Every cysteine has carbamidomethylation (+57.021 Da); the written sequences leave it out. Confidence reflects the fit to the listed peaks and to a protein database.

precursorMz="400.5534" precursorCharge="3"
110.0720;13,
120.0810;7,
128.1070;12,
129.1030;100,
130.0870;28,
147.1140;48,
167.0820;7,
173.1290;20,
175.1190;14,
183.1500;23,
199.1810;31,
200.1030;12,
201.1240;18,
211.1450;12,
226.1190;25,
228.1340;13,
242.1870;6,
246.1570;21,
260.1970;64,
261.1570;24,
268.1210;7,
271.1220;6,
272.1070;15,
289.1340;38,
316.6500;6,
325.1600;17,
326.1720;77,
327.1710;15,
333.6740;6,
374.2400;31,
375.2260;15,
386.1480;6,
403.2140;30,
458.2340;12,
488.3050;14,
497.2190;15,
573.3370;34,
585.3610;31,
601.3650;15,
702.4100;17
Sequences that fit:
1. KCPQTPLDLK (99%)
Formula: C52H90N14O16S; Explained intensity: 51%; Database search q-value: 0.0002; Protein match: asparagine synthase (glutamine-hydrolyzing) (NCU04303, Q1K728); Taxon: Neurospora crassa; Observed mass: 1198.638 Da
Interpreted peaks:
  147.1140 y1
  260.1970 y2
  375.2260 y3
  488.3050 y4
  585.3610 y5
  289.1340 b2
  129.1030 y1-H2O
  130.0870 y1-NH3
  242.1870 y2-H2O
  271.1220 b2-H2O
  272.1070 b2-NH3
  497.2190 b4-NH3
  326.1720 int PLD
  386.1480 int CPQ

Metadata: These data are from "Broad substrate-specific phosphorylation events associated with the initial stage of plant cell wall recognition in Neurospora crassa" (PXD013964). Sample: Neurospora crassa. Sample conditions: strain: FGSC 2489; genotype: wild type; medium: Vogel's salts, pre-grown on 2% sucrose; treatment: D-xylose; dose: 2 mM; time: 2 minute. For digestion, trypsin was used. MS/MS acquired on Q Exactive.